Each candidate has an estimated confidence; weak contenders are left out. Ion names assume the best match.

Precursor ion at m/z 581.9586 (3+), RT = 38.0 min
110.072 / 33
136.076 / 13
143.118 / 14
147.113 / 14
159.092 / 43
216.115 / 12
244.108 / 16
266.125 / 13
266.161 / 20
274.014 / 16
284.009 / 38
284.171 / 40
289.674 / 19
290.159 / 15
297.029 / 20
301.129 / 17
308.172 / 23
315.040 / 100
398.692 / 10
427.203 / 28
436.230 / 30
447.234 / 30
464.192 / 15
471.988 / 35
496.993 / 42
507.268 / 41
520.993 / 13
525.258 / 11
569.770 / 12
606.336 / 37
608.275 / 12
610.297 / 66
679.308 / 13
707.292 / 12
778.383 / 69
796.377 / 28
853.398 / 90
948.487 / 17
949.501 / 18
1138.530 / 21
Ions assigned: 147.113 -> y1 +K, 284.171 -> y2 +H, 447.234 -> y3 +Y, 610.297 -> y4 +Y, 796.377 -> y5 +W, 398.692 -> y5^2, 853.398 -> y6 +G, 427.203 -> y6^2, 1138.530 -> y9 +N[+0.9840]GL, 569.770 -> y9^2, 525.258 -> y13^3, 308.172 -> b3 +GLH, 436.230 -> b4 +Q, 507.268 -> b5 +A, 606.336 -> b6 +V, 778.383 -> b8 +N[+0.9840]G, 948.487 -> b10 +LG, 266.161 -> y2-H2O, 290.159 -> b3-H2O, 143.118 -> a2, 216.115 -> internal-GW-CO, 244.108 -> internal-GW, 266.125 -> internal-HQ, 301.129 -> internal-YH, 464.192 -> internal-YYH, 110.072 -> imm H, 136.076 -> imm Y, 159.092 -> imm W
Assignment: GLHQAVN[+0.9840]GLGWYYHK (confidence 99%)
Chemical formula: C82H114N22O21
Calculated monoisotopic mass: 1742.8529 Da
Matched intensity: 70%
Backbone bonds with an ion: 12 of 14

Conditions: Biological source: Homo sapiens. Digestion enzyme: trypsin. Fragmentation was done with HCD.